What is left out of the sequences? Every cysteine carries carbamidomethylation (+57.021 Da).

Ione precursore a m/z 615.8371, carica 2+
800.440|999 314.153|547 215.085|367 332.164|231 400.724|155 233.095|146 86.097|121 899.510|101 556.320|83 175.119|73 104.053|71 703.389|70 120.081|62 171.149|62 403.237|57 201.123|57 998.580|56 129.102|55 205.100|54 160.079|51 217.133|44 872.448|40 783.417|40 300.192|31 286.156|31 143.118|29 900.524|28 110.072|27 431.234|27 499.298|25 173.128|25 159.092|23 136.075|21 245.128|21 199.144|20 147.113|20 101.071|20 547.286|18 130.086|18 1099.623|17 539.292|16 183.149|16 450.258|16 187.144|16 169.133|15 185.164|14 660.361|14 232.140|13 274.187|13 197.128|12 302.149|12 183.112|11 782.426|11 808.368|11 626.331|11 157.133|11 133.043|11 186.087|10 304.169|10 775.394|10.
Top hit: MTVVPFGPVQR, 99%
Chemical formula: C56H91N15O14S | Calculated mass: 1229.6591 Da | Precursor mass error: +0.5 ppm | Explained intensity: 85% | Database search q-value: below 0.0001 | Protein: ATP-dependent chaperone protein ClpB (clpB, Q1D2Z9) | Residues: 779-789 | Species: Myxococcus xanthus
Identified fragments: 101.071 = imm(Q), 104.053 = imm(M), 120.081 = imm(F), 169.133 = int(VP-CO), 171.149 = int(VV-CO), 173.128 = int(TV-CO), 175.119 = y1, 183.112 = int(TV-H2O), 197.128 = int(VP), 199.144 = int(VV), 201.123 = int(TV), 205.100 = a2, 215.085 = b2-H2O, 217.133 = int(PF-CO), 233.095 = b2, 245.128 = int(PF), 300.192 = int(TVV), 302.149 = int(PFG), 304.169 = a3, 314.153 = b3-H2O, 332.164 = b3, 400.724 = y7(2+), 403.237 = a4, 431.234 = b4, 450.258 = y8(2+), 499.298 = y4, 539.292 = y5-NH3, 556.320 = y5, 626.331 = int(PFGPVQ), 703.389 = y6, 783.417 = y7-NH3, 800.440 = y7, 899.510 = y8, 998.580 = y9, 1099.623 = y10

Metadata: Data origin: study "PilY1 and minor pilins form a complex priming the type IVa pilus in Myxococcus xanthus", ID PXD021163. Organism of origin: Myxococcus xanthus DK 1622. The sample: strain: DK1622 derivative. Peptides were produced with trypsin as the protease. What were the spectra measured on? Q Exactive.